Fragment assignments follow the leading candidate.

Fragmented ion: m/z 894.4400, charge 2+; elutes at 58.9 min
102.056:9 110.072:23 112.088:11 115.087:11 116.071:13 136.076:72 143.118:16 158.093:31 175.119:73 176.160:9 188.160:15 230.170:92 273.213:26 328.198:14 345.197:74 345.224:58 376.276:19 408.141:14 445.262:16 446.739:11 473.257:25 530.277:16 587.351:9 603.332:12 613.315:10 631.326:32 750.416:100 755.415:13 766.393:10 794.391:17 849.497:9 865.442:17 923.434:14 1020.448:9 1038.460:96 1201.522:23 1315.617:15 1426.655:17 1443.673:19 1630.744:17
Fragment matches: y6 = 750.416; b7 = 1038.460; whole tag = 230.170; b1 = 345.197; y1 = 175.119; imm(Y) = 136.076; y3 = 345.224; b4 = 631.326; y1-NH3 = 158.093; b2 = 473.257; b8 = 1201.522; y7 = 865.442; b5 = 794.391; y12-NH3 = 1426.655; b3 = 530.277; a2 = 445.262; y11 = 1315.617; b6 = 923.434; y3-NH3 = 328.198; int. YED = 408.141; a4 = 603.332; imm(R-NH3) = 112.088; a5 = 766.393; b4-H2O = 613.315; y5 = 587.351; b7-H2O = 1020.448; imm(E) = 102.056
Potential peptides:
* (+229.16)-DQGTYEDYLEGLR (very strong, 99%)
PTMs: a TMT 6/10/11-plex tag on the N-terminus; Molecular formula: C75[13C]4H119N18[15N]O28; Mass error: +4.4 ppm; Cleavages seen: 10 of 12; Protein: Myosin light chain 6B (Myl6b, Q8CI43); Residues: 138-150; Residues the ladder does not order: L9-E10, G11-L12

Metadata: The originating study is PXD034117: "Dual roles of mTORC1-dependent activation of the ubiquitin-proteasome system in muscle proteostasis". The sample was taken from Mus musculus. Digest: trypsin. These spectra were measured on Q Exactive HF.